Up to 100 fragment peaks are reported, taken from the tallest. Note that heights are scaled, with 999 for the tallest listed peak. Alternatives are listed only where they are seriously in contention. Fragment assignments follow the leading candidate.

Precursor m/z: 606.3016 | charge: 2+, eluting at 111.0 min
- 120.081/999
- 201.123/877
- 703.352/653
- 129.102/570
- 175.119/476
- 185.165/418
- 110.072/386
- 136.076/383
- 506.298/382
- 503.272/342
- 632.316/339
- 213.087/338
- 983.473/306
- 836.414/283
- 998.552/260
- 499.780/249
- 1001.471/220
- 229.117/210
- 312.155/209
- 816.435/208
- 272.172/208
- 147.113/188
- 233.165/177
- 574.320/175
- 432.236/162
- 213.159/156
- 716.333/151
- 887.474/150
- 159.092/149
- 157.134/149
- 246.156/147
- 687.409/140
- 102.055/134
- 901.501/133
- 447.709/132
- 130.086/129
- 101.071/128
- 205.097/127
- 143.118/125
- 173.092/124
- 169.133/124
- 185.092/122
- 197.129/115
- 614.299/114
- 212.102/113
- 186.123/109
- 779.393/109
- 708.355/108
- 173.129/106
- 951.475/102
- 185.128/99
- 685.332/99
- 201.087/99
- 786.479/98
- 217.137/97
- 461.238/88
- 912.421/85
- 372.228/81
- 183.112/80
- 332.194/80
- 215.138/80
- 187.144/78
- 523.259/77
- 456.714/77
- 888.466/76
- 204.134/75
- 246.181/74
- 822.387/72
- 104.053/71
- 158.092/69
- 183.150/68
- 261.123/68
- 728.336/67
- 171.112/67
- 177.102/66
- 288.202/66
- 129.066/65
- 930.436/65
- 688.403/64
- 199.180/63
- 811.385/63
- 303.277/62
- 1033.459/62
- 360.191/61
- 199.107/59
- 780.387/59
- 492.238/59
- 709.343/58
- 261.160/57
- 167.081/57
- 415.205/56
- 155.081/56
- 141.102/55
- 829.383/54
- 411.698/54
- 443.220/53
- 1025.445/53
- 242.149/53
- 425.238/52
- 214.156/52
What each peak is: 147.113 y1 +K | 246.181 y2 +V | 506.298 y4 +PY | 708.355 y6 +SD | 779.393 y7 +A | 836.414 y8 +G | 983.473 y9 +F | 492.238 y9^2 | 229.117 b2 +DI | 129.102 y1-18 | 130.086 y1-17 | 201.123 a2 | 360.191 int(PYV) | 120.081 immonium F | 136.076 immonium Y
Best candidate: DIFGASDPYVK
Confidence in the match: near certain, 99%
PTMs: none
Theoretical neutral mass: 1210.5870 Da
Error: +1.4 ppm
Bonds covered: 7 of 10
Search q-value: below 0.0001
From protein: E3 ubiquitin-protein ligase NEDD4-like (NEDD4L, Q96PU5)
Location: 36-46
Species: Homo sapiens
Observed mass: 1210.589 Da
Residues whose order the peaks leave open: D1-I2, S6-D7, P8-Y9

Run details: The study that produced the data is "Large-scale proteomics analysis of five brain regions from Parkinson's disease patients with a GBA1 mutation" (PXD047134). Organism: Homo sapiens. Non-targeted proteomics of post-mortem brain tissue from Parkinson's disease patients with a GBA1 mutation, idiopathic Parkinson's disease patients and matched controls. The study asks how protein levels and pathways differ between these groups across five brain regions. Recorded for this sample: material: brain tissue; clinical group: idiopathic Parkinson's disease. Digestion: trypsin. MS instrument: Q Exactive HF | fragmentation: HCD.